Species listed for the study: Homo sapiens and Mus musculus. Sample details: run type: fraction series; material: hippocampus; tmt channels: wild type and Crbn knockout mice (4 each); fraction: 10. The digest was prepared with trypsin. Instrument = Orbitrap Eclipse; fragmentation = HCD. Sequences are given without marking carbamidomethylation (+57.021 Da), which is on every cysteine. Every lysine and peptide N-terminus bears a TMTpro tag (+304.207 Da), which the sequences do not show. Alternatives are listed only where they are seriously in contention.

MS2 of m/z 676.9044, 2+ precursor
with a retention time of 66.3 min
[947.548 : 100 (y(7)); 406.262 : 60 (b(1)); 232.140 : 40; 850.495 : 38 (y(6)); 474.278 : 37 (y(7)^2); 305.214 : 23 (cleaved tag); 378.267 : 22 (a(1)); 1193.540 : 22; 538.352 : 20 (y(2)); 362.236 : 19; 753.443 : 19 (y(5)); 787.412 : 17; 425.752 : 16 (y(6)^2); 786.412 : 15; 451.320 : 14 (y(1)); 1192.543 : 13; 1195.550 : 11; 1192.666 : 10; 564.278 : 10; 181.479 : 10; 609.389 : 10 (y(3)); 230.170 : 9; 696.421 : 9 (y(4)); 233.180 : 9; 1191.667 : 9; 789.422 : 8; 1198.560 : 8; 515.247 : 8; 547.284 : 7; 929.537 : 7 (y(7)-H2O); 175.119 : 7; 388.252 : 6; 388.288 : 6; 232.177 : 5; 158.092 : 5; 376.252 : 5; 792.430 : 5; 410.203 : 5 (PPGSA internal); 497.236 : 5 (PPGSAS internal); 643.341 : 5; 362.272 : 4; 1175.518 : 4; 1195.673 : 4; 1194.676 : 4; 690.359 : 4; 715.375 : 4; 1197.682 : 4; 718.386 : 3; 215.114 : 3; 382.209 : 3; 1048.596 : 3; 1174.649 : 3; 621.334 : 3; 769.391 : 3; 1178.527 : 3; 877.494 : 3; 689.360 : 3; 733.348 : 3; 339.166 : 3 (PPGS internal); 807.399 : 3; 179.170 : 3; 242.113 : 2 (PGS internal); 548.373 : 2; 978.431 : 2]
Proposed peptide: TPPGSASK
P(correct): 99%
Modified residues: only the fixed ones; Elemental formula: C47[13C]14H103N11[15N]4O18; Theoretical neutral mass: 1351.7957 Da; Error: -1.0 ppm; Matched intensity: 53%; Bond coverage: 7 of 7; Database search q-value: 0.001; Protein match: Microtubule-associated protein (Mapt, B1AQW2); Protein's organism: Mus musculus
Probable second peptide in the scan: AMNGESLDGR (2+, m/z 677.34): 175.119 (y(1)), 232.140 (y(2)), 547.284 (y(5)), 621.334 (b(3)), 733.348 (y(7)), 807.399 (b(5)), 978.431 (y(9))